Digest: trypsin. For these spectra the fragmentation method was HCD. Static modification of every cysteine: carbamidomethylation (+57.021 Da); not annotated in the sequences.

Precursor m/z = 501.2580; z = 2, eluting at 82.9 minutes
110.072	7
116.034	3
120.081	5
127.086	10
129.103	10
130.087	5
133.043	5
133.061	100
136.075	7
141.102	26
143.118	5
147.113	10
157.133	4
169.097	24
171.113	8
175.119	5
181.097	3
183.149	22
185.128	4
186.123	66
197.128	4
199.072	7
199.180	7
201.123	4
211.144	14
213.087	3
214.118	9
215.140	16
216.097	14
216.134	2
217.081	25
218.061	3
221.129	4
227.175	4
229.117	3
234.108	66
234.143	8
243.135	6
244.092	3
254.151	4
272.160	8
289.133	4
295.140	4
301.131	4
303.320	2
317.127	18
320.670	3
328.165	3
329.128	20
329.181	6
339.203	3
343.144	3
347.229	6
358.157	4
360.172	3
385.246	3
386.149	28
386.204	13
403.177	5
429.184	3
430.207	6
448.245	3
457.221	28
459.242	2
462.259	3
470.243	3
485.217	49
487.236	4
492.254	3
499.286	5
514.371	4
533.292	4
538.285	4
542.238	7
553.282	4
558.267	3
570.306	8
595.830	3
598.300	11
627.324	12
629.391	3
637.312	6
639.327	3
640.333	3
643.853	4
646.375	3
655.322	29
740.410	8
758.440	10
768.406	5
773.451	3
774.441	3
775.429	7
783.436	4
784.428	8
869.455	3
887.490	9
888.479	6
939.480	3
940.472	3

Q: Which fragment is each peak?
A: 133.06 = y1 +N, 234.11 = y2 +T, 169.10 = b2 +PA, 329.13 = b3 +C, 386.15 = b4 +G, 485.22 = b5 +V, 598.30 = b6 +I, 655.32 = b7 +G, 768.41 = b8 +L, 869.46 = b9 +T, 116.03 = y1-NH3, 216.10 = y2-H2O, 217.08 = y2-NH3, 329.18 = y3-H2O, 386.20 = y4-H2O, 499.29 = y5-H2O, 637.31 = b7-H2O, 141.10 = a2, 301.13 = a3, 358.16 = a4, 457.22 = a5, 570.31 = a6, 627.32 = a7, 740.41 = a8, 492.25 = precursor-H2O 2+, 143.12 = int IG-CO, 171.11 = int IG, 197.13 = int LT-H2O, 215.14 = int LT, 218.06 = int CG, 254.15 = int GLT-H2O, 272.16 = int GLT, 317.13 = int CGV, 385.25 = int IGLT, 133.04 = Imm-C(cam)

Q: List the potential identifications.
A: PACGVIGLTN (firm)

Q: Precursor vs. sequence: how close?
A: The error is +0.3 ppm relative to the theoretical m/z of 501.2579.

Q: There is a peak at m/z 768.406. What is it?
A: The peak at m/z 768.406 is assigned to b8, which represents the first 8 residues (PACGVIGL), charge 1+.

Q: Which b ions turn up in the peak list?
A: b2, b3, b4, b5, b6, b7, b8 and b9.

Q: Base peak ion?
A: It is y1 at m/z 133.061: the last residue (N), charge 1+.